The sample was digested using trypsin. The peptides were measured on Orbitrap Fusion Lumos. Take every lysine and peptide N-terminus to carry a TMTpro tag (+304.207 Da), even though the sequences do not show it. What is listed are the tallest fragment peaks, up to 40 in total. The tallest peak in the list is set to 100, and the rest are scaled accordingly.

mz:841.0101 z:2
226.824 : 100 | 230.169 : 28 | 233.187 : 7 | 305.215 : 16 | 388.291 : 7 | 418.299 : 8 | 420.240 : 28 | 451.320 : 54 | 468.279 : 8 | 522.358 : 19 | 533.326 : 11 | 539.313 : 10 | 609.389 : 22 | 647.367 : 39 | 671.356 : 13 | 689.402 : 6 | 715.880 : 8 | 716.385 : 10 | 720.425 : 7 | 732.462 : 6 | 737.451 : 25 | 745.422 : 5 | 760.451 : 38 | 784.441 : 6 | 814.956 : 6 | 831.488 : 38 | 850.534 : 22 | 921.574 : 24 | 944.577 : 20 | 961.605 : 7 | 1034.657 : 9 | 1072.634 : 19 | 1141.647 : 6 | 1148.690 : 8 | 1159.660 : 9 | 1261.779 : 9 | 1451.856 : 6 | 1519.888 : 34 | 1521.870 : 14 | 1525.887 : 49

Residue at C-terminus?
Lysine (K).

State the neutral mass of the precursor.
That works out to 1680.006 Da: (m/z − 1.00728) × 2.

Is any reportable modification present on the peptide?
No, nothing to report.

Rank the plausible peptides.
DLNLALQSAK
Estimated probability: 99%

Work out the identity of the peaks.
{"305.22": "tag ion", "420.24": "b1", "451.32": "y1", "522.36": "y2", "533.33": "b2", "609.39": "y3", "647.37": "b3", "720.43": "y4-NH3", "732.46": "a4", "737.45": "y4", "760.45": "b4", "831.49": "b5", "850.53": "y5", "921.57": "y6", "944.58": "b6", "1034.66": "y7", "1072.63": "b7", "1141.65": "b8-H2O", "1148.69": "y8", "1159.66": "b8", "1261.78": "y9"}

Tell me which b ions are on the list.
b1, b2, b3, b4, b5, b6, b7 and b8.

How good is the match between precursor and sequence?
theoretical_mz=841.0106; error=-0.6 ppm.

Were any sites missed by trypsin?
None.

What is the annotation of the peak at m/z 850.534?
m/z 850.534 represents y5, namely the last 5 residues (LQSAK), charge 1+.